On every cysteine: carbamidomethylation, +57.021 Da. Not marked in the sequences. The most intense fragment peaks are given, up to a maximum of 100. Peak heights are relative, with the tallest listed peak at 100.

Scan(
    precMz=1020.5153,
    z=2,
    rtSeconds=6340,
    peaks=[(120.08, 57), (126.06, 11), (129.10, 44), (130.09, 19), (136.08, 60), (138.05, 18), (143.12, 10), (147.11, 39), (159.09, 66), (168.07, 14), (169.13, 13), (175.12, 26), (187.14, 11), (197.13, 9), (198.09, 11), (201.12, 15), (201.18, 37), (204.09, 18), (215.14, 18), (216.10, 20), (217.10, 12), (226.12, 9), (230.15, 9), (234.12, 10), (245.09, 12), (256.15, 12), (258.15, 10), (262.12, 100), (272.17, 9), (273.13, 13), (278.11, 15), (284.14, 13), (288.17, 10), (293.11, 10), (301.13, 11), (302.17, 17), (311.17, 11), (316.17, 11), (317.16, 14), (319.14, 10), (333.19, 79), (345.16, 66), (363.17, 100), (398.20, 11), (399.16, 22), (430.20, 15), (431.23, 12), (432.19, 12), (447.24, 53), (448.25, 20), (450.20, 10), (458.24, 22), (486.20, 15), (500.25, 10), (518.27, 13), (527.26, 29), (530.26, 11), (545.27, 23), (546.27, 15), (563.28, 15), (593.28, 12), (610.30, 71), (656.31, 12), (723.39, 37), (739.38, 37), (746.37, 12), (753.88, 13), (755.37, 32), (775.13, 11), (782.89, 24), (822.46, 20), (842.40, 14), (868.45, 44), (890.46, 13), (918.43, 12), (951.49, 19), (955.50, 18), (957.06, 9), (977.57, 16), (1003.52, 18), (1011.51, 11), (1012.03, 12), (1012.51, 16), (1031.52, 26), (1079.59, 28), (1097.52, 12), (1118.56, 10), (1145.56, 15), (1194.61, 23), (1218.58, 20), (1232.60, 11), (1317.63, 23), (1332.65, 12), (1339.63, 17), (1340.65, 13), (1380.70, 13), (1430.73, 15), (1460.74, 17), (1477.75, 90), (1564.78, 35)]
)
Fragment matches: 147.11 (y(1)); 333.19 (y(2)); 447.24 (y(3)); 610.30 (y(4)); 723.39 (y(5)); 951.49 (y(7)); 1079.59 (y(8)); 1194.61 (y(9)); 1380.70 (y(10)); 1477.75 (y(11)); 739.38 (y(11)^2); 1564.78 (y(12)); 782.89 (y(12)^2); 262.12 (b(2)); 363.17 (b(3)); 563.28 (b(5)); 545.27 (b(9)^2); 1218.58 (b(10)); 1430.73 (b(12)); 129.10 (y(1)-18); 130.09 (y(1)-17); 316.17 (y(2)-17); 245.09 (b(2)-17); 345.16 (b(3)-18); 458.24 (b(4)-18); 234.12 (a(2)); 1011.51 (prec-18^2); 187.14 (TL-28 internal); 197.13 (TL-18 internal); 198.09 (NT-18 internal); 201.12 (LS internal); 215.14 (TL internal); 216.10 (NT internal); 230.15 (KE-28 internal); 256.15 (PW-28 internal); 258.15 (KE internal); 273.13 (NW-28 internal); 278.11 (YN internal); 284.14 (PW internal); 301.13 (NW internal); 302.17 (TLS internal); 486.20 (SPWD internal); 527.26 (PWDK internal); 755.37 (PWDKEV internal); 120.08 (Imm-F); 136.08 (Imm-Y); 159.09 (Imm-W)
Ranking:
1. FNTLSPWDKEVIYNWK 99%
Modified residues: none | Formula: C98H138N22O26 | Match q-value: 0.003 | Measured neutral mass: 2039.016 Da | Residues the ladder does not order: F1-N2

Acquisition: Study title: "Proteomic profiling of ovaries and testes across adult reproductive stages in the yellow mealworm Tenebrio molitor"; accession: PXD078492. Derived from Tenebrio molitor. Proteolytic enzyme: trypsin. Fragmentation by HCD; spectra measured on Q Exactive HF.